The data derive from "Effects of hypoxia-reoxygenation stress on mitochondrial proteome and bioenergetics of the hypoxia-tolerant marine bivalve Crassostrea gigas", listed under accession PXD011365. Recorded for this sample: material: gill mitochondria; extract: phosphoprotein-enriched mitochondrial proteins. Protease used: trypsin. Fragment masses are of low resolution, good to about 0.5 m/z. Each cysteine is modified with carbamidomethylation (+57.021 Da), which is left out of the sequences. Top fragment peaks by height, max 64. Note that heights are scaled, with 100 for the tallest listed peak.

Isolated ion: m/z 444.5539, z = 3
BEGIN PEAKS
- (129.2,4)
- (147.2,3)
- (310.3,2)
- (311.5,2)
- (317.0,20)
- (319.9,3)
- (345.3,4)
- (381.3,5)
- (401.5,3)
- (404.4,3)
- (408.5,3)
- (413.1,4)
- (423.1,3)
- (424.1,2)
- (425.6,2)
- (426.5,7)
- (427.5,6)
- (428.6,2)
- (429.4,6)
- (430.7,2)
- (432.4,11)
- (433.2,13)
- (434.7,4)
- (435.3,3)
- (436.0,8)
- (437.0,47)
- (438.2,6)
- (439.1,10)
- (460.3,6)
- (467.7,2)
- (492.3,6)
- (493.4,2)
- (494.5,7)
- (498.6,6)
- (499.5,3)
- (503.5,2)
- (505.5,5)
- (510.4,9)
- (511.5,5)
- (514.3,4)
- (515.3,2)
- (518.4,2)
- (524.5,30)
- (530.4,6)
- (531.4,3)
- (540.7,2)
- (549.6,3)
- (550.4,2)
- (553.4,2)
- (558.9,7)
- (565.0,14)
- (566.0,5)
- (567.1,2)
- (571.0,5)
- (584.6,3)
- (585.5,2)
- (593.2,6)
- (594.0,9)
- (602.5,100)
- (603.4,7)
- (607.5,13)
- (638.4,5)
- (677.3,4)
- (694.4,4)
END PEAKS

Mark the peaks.
- 147.2: y1
- 345.3: b3
- 381.3: y3
- 432.4: a4
- 437.0: y7++
- 460.3: b4
- 510.4: y4
- 602.5: y10++
- 638.4: y5
- 694.4: b6

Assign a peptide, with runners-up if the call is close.
KSEDAYKEAYK
Match confidence: firm